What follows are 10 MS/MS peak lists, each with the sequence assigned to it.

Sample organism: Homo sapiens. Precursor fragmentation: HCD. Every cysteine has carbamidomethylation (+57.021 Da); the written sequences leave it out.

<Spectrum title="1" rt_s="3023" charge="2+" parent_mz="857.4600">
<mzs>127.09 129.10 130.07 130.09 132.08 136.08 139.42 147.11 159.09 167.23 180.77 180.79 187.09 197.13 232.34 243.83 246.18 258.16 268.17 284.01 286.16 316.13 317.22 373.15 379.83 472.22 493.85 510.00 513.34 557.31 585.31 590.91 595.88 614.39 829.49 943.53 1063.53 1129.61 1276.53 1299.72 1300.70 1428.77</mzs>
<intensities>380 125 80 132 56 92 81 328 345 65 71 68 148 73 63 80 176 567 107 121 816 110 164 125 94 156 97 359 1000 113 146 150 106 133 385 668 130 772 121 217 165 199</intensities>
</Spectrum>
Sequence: VWEGLWNNTTPVAVK
Estimated confidence: near certain
Lower-ranked matches: -
Theoretical neutral mass: 1712.8886 Da
Precursor mass error: +9.8 ppm
Neutral mass: 1712.905 Da
Fragment assignments: 129.10 = y1-H2O, 130.09 = y1-NH3, 147.11 = y1, 159.09 = imm W, 197.13 = internal-PV, 246.18 = y2, 258.16 = a2, 268.17 = internal-PVA, 286.16 = b2, 316.13 = internal-WE, 317.22 = y3, 373.15 = internal-WEG, 472.22 = b4, 513.34 = y5, 557.31 = a5, 585.31 = b5, 614.39 = y6, 829.49 = y8, 943.53 = y9, 1129.61 = y10, 1299.72 = y12, 1428.77 = y13

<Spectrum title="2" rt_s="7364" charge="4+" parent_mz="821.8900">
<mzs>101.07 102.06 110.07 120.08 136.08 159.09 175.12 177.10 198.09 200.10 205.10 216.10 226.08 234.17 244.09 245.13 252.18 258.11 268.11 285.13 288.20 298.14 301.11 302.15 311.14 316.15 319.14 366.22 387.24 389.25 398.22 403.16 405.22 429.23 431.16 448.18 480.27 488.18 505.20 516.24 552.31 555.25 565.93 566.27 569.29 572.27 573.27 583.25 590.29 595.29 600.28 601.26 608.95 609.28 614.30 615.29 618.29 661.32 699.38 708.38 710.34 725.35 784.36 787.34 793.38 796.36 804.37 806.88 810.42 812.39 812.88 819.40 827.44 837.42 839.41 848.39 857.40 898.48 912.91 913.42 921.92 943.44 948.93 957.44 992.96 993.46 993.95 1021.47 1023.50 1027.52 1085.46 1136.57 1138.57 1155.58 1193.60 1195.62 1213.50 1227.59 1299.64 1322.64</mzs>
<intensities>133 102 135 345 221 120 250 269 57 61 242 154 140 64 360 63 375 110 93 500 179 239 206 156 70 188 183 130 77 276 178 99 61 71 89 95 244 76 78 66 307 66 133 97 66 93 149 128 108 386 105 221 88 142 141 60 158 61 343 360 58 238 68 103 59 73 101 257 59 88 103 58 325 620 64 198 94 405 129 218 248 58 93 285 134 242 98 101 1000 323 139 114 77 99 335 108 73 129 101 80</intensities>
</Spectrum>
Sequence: FHIGSNALNHTEQYTEAAGSQEAQFYTLR with an M+1 precursor
Estimated confidence: very likely
Lower-ranked matches: -
Theoretical neutral mass: 3282.5330 Da
Neutral mass: 3283.531 Da (M+1 peak)
Fragment assignments: 101.07 = imm Q, 102.06 = imm E, 110.07 = imm H, 120.08 = imm F, 136.08 = imm Y, 175.12 = y1, 198.09 = internal-AGS-H2O, 200.10 = internal-AAG, 216.10 = internal-AGS, 285.13 = b2, 288.20 = y2, 389.25 = y3, 398.22 = b3, 405.22 = y6-H2O^2+, 552.31 = y4, 569.29 = y9-H2O^2+, 661.32 = b12^2+, 699.38 = y5, 725.35 = b13^2+, 806.88 = b14^2+, 810.42 = y6-NH3, 827.44 = y6, 848.39 = b15-H2O^2+, 857.40 = b15^2+, 898.48 = y7, 912.91 = b16-H2O^2+, 913.42 = b16-NH3^2+, 921.92 = b16^2+, 948.93 = b17-NH3^2+, 957.44 = b17^2+, 992.96 = b18^2+, 993.46 = b18^2+ isotope, 1021.47 = b19^2+, 1027.52 = y8, 1155.58 = y9, 1299.64 = y11

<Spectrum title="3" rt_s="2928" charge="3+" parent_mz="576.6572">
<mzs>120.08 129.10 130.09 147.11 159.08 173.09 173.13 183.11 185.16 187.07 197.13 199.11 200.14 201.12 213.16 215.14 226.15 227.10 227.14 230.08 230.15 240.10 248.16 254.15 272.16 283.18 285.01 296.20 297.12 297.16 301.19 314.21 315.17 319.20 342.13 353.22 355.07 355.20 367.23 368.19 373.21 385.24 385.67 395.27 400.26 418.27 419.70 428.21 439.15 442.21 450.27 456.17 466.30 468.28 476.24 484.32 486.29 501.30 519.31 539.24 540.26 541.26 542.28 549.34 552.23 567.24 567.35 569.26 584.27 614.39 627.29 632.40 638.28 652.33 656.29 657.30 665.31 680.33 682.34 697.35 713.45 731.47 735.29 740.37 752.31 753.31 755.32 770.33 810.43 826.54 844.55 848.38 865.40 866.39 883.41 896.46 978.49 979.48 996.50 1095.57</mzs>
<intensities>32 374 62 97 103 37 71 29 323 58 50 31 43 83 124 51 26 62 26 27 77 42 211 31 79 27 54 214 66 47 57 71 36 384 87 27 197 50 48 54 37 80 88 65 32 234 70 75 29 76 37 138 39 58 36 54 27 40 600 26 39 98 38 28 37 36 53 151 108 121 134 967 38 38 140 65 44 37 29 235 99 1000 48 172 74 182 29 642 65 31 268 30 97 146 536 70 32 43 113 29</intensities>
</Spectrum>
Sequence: DAKPEDNLLVLTVATK with an M+1 precursor
Estimated confidence: very likely
Lower-ranked matches: -
Theoretical neutral mass: 1725.9513 Da
Neutral mass: 1726.950 Da (M+1 peak)
Fragment assignments: 129.10 = y1-H2O, 130.09 = y1-NH3, 147.11 = y1, 159.08 = a2, 173.09 = internal-AT, 185.16 = internal-LV-CO, 187.07 = b2, 197.13 = internal-LT-H2O, 199.11 = internal-PE-CO, 200.14 = internal-AK, 201.12 = y4-NH3^2+, 213.16 = internal-LV, 215.14 = internal-LT, 226.15 = internal-KP, 227.10 = internal-PE, 230.08 = internal-DN, 230.15 = y2-H2O, 248.16 = y2, 254.15 = internal-TVA-H2O, 272.16 = internal-TVA, 296.20 = internal-VLT-H2O, 297.16 = b3-H2O, 301.19 = y3-H2O, 314.21 = internal-VLT, 315.17 = b3, 319.20 = y3, 342.13 = internal-PED, 355.20 = internal-KPE, 373.21 = internal-TVAT, 385.24 = internal-LTVA, 385.67 = b7^2+, 400.26 = y4-H2O, 418.27 = y4, 442.21 = b8^2+, 456.17 = internal-PEDN, 501.30 = y5-H2O, 519.31 = y5, 541.26 = b5, 569.26 = internal-PEDNL, 614.39 = y6-H2O, 632.40 = y6, 638.28 = b6-H2O, 656.29 = b6, 682.34 = internal-PEDNLL, 713.45 = y7-H2O, 731.47 = y7, 752.31 = b7-H2O, 753.31 = b7-NH3, 770.33 = b7, 826.54 = y8-H2O, 844.55 = y8, 865.40 = b8-H2O, 866.39 = b8-NH3, 883.41 = b8, 978.49 = b9-H2O, 979.48 = b9-NH3, 996.50 = b9, 1095.57 = b10

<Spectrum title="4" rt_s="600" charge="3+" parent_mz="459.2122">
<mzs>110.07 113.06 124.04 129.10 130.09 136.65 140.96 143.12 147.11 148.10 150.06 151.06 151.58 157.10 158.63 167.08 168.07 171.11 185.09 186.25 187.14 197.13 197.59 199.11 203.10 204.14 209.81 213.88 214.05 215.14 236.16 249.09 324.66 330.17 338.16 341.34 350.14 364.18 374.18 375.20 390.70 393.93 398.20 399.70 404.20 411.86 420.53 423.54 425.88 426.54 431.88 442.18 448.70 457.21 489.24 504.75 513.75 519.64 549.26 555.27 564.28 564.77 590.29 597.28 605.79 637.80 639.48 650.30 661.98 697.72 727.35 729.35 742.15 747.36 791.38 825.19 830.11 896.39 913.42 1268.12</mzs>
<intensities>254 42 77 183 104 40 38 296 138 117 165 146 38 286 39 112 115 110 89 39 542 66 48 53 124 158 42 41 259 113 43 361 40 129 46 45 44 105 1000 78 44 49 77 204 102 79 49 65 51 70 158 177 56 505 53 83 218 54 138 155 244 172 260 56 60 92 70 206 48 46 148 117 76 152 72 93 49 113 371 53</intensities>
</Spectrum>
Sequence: TM(+15.99)TIDAHTNGNGK
Estimated confidence: near certain
Lower-ranked matches: -
Theoretical neutral mass: 1374.6198 Da
Precursor mass error: -3.6 ppm
Neutral mass: 1374.615 Da
Fragment assignments: 110.07 = imm H, 129.10 = y1-H2O, 130.09 = y1-NH3, 147.11 = y1, 185.09 = b2-CH4SO, 204.14 = y2, 249.09 = b2, 330.17 = internal-TID, 350.14 = b3, 364.18 = y7^2+, 375.20 = y4, 399.70 = y8^2+, 448.70 = y9-NH3^2+, 457.21 = y9^2+, 489.24 = y5, 504.75 = y10-H2O^2+, 513.75 = y10^2+, 555.27 = y11-H2O^2+, 564.28 = y11^2+, 590.29 = y6, 637.80 = y12^2+, 727.35 = y7, 896.39 = y9-NH3, 913.42 = y9

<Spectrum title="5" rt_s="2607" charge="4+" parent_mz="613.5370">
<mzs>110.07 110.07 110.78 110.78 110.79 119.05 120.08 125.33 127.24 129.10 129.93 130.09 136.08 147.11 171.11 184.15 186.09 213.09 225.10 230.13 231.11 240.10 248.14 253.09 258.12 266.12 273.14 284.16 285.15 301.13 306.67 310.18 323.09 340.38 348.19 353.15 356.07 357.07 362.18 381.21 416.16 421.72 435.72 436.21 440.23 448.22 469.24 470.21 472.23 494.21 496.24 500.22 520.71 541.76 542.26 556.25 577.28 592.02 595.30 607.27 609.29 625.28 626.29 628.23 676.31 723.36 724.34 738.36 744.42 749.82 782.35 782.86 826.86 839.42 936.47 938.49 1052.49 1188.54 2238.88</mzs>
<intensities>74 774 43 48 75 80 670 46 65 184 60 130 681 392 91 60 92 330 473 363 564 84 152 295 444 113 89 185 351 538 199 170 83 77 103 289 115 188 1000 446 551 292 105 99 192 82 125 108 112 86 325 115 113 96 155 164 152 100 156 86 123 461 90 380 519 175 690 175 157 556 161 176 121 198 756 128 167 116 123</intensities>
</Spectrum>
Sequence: QFISHQFPDYHDPTIEDAYK
Estimated confidence: near certain
Lower-ranked matches: -
Theoretical neutral mass: 2450.1179 Da
Precursor mass error: +0.4 ppm
Neutral mass: 2450.119 Da
Fragment assignments: 110.07 = imm H, 120.08 = imm F, 129.10 = y1-H2O, 130.09 = y1-NH3, 136.08 = imm Y, 147.11 = y1, 213.09 = internal-PD, 225.10 = internal-SH, 248.14 = a2, 253.09 = internal-HD, 258.12 = b2-H2O, 266.12 = internal-HQ, 273.14 = internal-YH-CO, 301.13 = internal-YH, 310.18 = y2, 353.15 = internal-SHQ, 362.18 = b6-H2O^2+, 381.21 = y3, 416.16 = internal-DYH, 435.72 = b7-H2O^2+, 436.21 = b7-NH3^2+, 496.24 = y4, 500.22 = internal-SHQF, 541.76 = b9-H2O^2+, 595.30 = b5-H2O, 607.27 = y5-H2O, 609.29 = precursor-NH3^4+, 625.28 = y5, 628.23 = internal-PDYHD, 676.31 = y11^2+, 723.36 = b6-H2O, 724.34 = b6-NH3, 738.36 = y6, 749.82 = b12-NH3^2+, 782.35 = y13^2+, 782.86 = y13^2+ isotope, 839.42 = y7, 936.47 = y8, 1188.54 = y10

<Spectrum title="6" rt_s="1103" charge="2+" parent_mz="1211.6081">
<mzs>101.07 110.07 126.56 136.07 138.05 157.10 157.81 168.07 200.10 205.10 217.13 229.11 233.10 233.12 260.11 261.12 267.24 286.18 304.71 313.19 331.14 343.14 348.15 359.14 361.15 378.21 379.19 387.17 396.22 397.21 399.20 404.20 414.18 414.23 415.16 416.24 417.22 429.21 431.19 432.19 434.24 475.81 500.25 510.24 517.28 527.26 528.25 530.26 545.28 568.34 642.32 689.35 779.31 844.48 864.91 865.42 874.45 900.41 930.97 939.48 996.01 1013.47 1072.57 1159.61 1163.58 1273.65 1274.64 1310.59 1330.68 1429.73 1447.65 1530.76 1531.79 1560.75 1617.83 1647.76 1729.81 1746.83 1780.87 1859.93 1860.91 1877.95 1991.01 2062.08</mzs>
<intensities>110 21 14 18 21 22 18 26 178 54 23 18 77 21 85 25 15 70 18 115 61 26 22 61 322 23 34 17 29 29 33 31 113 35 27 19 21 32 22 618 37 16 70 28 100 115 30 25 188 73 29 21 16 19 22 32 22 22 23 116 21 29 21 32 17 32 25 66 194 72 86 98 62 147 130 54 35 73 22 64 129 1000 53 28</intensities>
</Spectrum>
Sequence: TMQALPYSTVGNSNNYLHLSVL
Estimated confidence: near certain
Lower-ranked matches: -
Theoretical neutral mass: 2421.1998 Da
Precursor mass error: +0.7 ppm
Neutral mass: 2421.202 Da
Fragment assignments: 101.07 = imm Q, 110.07 = imm H, 136.07 = imm Y, 157.10 = internal-VG, 200.10 = internal-QA, 205.10 = a2, 233.10 = b2, 260.11 = internal-MQ, 261.12 = internal-PY, 313.19 = internal-QAL, 331.14 = internal-MQA, 343.14 = b3-H2O, 348.15 = internal-PYS, 361.15 = b3, 404.20 = a4, 414.18 = b4-H2O, 415.16 = b4-NH3, 432.19 = b4, 517.28 = a5, 527.26 = b5-H2O, 528.25 = b5-NH3, 545.28 = b5, 568.34 = y5, 642.32 = b6, 844.48 = y7, 930.97 = y17-NH3^2+, 939.48 = y17^2+, 996.01 = y18^2+, 1072.57 = y9, 1159.61 = y10, 1273.65 = y11, 1330.68 = y12, 1429.73 = y13, 1447.65 = b14-NH3, 1617.83 = y15, 1780.87 = y16, 1859.93 = y17-H2O, 1860.91 = y17-NH3, 1877.95 = y17, 1991.01 = y18, 2062.08 = y19

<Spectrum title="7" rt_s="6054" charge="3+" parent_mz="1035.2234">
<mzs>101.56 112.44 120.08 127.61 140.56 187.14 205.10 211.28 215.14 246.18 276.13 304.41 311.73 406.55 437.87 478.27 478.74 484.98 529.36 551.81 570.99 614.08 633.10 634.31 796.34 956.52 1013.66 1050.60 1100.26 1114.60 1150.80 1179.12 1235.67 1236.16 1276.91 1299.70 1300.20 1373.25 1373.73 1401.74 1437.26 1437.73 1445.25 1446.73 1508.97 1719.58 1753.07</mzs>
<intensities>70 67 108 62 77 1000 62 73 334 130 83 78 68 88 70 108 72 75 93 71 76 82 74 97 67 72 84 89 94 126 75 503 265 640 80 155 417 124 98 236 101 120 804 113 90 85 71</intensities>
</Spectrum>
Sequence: TISGFQIEETIDRETSGNLEQLLLAVVK
Estimated confidence: very likely
Lower-ranked matches: -
Theoretical neutral mass: 3102.6449 Da
Precursor mass error: +1.1 ppm
Neutral mass: 3102.648 Da
Fragment assignments: 120.08 = imm F, 187.14 = a2, 205.10 = internal-GF, 215.14 = b2, 246.18 = y2, 276.13 = internal-FQ, 529.36 = y5, 634.31 = b6, 1114.60 = y20^2+, 1179.12 = y21^2+, 1235.67 = y22^2+, 1236.16 = y22^2+ isotope, 1299.70 = y23^2+, 1300.20 = y23^2+ isotope, 1373.25 = y24^2+, 1401.74 = y25^2+, 1445.25 = y26^2+

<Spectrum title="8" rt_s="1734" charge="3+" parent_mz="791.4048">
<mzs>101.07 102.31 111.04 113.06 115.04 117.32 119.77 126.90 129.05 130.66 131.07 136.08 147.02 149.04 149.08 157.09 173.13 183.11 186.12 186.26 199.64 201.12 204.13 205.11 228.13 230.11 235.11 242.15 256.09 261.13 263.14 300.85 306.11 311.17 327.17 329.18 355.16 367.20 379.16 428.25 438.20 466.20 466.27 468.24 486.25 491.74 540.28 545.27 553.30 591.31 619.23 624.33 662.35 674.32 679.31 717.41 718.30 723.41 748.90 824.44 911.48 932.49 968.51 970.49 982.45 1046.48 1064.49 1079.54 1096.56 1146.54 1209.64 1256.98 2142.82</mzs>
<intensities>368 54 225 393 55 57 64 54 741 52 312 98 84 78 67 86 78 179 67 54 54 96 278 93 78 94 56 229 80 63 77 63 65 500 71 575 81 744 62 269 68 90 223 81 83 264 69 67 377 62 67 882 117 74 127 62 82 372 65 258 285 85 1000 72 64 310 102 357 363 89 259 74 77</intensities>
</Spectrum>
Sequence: VTQVYAEN(+0.98)GTVLQGSTVASVYKG
Estimated confidence: near certain
Lower-ranked matches: -
Theoretical neutral mass: 2371.1907 Da
Precursor mass error: +0.8 ppm
Neutral mass: 2371.193 Da
Fragment assignments: 101.07 = imm Q, 136.08 = imm Y, 173.13 = a2, 183.11 = b2-H2O, 186.12 = y2-H2O, 201.12 = b2, 204.13 = y2, 228.13 = internal-QV, 230.11 = internal-TQ, 235.11 = internal-YA, 242.15 = internal-LQ, 263.14 = internal-VY, 311.17 = b3-H2O, 329.18 = b3, 367.20 = y3, 428.25 = b4, 466.27 = y4, 553.30 = y5, 591.31 = b5, 624.33 = y6, 662.35 = b6, 723.41 = y7, 824.44 = y8, 911.48 = y9, 968.51 = y10, 1046.48 = b10-H2O, 1064.49 = b10, 1079.54 = y11-NH3, 1096.56 = y11, 1146.54 = b11-NH3, 1209.64 = y12

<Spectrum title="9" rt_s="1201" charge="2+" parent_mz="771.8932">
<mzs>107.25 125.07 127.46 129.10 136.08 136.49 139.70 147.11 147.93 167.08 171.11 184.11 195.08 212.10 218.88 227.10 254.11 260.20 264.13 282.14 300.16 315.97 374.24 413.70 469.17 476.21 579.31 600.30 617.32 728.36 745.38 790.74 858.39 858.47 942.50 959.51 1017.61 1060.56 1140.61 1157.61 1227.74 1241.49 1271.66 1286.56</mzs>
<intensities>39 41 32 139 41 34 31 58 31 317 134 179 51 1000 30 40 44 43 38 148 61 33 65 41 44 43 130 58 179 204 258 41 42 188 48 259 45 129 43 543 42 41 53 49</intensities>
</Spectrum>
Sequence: SSPNPTTIQNENLK
Estimated confidence: near certain
Lower-ranked matches: -
Theoretical neutral mass: 1541.7686 Da
Precursor mass error: +2.1 ppm
Neutral mass: 1541.772 Da
Fragment assignments: 129.10 = y1-H2O, 147.11 = y1, 184.11 = internal-PN-CO, 212.10 = internal-PN, 254.11 = b3-H2O, 260.20 = y2, 282.14 = internal-PTT-H2O, 300.16 = internal-PTT, 374.24 = y3, 579.31 = y10^2+, 600.30 = y5-NH3, 617.32 = y5, 728.36 = y6-NH3, 745.38 = y6, 858.47 = y7, 942.50 = y8-NH3, 959.51 = y8, 1060.56 = y9, 1157.61 = y10, 1271.66 = y11

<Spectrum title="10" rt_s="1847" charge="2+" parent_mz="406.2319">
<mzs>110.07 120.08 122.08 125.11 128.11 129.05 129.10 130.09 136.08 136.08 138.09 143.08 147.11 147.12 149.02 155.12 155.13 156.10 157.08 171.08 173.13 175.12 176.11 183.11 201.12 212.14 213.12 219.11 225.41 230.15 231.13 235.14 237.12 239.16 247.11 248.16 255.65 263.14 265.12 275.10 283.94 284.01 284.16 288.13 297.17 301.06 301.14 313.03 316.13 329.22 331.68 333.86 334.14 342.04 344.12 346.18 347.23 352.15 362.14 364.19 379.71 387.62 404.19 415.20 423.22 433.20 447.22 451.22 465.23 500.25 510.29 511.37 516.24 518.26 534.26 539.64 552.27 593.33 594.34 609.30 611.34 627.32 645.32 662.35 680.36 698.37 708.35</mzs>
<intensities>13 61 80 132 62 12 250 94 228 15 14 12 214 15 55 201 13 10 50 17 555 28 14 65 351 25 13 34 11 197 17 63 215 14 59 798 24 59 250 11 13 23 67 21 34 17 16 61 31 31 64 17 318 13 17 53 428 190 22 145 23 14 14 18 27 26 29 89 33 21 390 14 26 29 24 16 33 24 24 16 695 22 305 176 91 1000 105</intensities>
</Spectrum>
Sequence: LSTYVTK
Estimated confidence: near certain
Lower-ranked matches: -
Theoretical neutral mass: 810.4487 Da
Precursor mass error: +0.6 ppm
Neutral mass: 810.449 Da
Fragment assignments: 129.10 = y1-H2O, 130.09 = y1-NH3, 136.08 = imm Y, 147.11 = y1, 173.13 = a2, 183.11 = b2-H2O, 201.12 = b2, 230.15 = y2-H2O, 231.13 = y2-NH3, 235.14 = internal-YV-CO, 237.12 = internal-TY-CO, 247.11 = internal-TY-H2O, 248.16 = y2, 255.65 = y4^2+, 263.14 = internal-YV, 265.12 = internal-TY, 284.16 = b3-H2O, 297.17 = y5-H2O^2+, 329.22 = y3-H2O, 334.14 = internal-STY-H2O, 346.18 = internal-TYV-H2O, 347.23 = y3, 352.15 = internal-STY, 364.19 = internal-TYV, 447.22 = b4-H2O, 451.22 = internal-STYV, 465.23 = b4, 510.29 = y4, 593.33 = y5-H2O, 611.34 = y5, 680.36 = y6-H2O, 698.37 = y6